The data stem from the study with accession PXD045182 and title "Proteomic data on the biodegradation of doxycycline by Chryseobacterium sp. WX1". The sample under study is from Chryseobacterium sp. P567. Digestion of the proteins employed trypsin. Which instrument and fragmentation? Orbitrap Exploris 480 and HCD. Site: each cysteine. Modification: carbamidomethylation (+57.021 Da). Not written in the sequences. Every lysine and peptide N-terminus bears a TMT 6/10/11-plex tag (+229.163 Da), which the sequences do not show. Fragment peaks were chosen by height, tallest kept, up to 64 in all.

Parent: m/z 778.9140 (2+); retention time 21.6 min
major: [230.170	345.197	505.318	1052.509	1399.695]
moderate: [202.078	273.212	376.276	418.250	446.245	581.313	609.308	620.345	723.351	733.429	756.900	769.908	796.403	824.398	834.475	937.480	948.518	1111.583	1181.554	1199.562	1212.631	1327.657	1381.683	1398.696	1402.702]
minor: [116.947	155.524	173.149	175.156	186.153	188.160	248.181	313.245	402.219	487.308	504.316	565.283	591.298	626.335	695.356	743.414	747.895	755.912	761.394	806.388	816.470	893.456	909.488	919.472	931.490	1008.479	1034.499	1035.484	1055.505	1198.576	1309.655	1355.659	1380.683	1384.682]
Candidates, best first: {"DTYNTIDEK": "99%"}
Elemental formula: C62[13C]8H111N13[15N]2O24 | Monoisotopic mass: 1555.8135 Da | Precursor error: -0.1 ppm | Matched intensity: 70% | Backbone bonds with an ion: 8 of 8 | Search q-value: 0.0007 | Observed mass: 1555.813 Da | Order taken from the database: none
What each peak is: 376.276 y1; 505.318 y2; 620.345 y3; 733.429 y4; 834.475 y5; 948.518 y6; 1111.583 y7; 1212.631 y8; 345.197 b1; 446.245 b2; 609.308 b3; 723.351 b4; 824.398 b5; 937.480 b6; 1052.509 b7; 1181.554 b8; 487.308 y2-H2O; 816.470 y5-H2O; 931.490 y6-NH3; 591.298 b3-H2O; 806.388 b5-H2O; 919.472 b6-H2O; 1034.499 b7-H2O; 1035.484 b7-NH3; 418.250 a2; 581.313 a3; 695.356 a4; 796.403 a5; 909.488 a6; 769.908 precursor-H2O++; 230.170 tag ion